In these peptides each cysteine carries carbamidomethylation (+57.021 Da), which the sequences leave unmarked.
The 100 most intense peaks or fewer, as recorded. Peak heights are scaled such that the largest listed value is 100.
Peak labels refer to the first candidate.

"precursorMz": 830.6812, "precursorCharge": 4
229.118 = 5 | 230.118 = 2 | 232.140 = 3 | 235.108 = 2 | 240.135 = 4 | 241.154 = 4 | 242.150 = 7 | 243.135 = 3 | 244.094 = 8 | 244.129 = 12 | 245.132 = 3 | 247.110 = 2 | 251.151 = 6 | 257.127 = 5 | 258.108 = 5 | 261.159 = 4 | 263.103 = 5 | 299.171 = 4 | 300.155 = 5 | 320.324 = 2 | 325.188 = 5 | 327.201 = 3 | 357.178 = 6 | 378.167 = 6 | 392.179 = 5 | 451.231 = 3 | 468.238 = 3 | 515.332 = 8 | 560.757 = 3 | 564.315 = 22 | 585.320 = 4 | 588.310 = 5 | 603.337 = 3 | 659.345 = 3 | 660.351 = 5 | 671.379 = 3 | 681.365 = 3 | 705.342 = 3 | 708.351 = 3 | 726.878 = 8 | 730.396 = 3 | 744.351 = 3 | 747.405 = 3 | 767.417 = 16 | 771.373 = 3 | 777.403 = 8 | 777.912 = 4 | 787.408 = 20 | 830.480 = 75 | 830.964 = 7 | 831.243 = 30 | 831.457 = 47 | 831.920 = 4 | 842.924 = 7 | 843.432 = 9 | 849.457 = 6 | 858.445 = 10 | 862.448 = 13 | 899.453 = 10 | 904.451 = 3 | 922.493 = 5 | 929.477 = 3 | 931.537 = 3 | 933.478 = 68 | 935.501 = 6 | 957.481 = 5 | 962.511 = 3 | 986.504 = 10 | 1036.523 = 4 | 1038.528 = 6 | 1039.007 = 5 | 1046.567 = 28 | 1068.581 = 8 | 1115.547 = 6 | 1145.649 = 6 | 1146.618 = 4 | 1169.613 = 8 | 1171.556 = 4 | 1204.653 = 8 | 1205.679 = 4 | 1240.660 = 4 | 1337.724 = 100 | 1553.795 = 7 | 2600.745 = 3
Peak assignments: internal DL 229.118, internal LQ 242.150, internal LM 245.132, b2+ 251.151, internal GGAL 299.171, internal VYD 378.167, internal YDL 392.179, b4+ 451.231, y4+ 515.332, b5+ 564.315, y10++ 585.320, y12-H2O++ 660.351, y13++ 726.878, b7-H2O+ 730.396, y6+ 767.417, y14++ 777.403, b8-H2O+ 787.408, y15++ 842.924, y15++ isotope 843.432, y7-NH3+ 849.457, b9+ 862.448, b10+ 933.478, b11+ 1046.567, y9+ 1068.581, y11+ 1240.660, y12+ 1337.724, y14+ 1553.795
Top hit: IHEALPSGGALVVYDLMTDPATTTVHDVLQR [high, 99%]
Molecular formula: C146H235N39O47S; Calculated mass: 3318.6918 Da; Error: +1.2 ppm; Explained intensity: 49%; Protein: Demethylspheroidene O-methyltransferase (crtF1, A0ABY3YU44); Location: 265-295; Neutral mass: 3318.696 Da

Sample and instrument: The sample derives from Streptomyces rimosus subsp. rimosus. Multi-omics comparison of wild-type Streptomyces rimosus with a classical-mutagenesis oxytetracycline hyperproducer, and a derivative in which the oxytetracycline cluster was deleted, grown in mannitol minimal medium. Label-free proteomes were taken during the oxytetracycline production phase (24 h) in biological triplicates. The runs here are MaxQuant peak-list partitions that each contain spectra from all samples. The sample: material: cells. Digestion of the proteins employed trypsin. Spectrometer: Q Exactive HF. Fragment m/z values are singly charged equivalents where a charge could be assigned, and as recorded otherwise.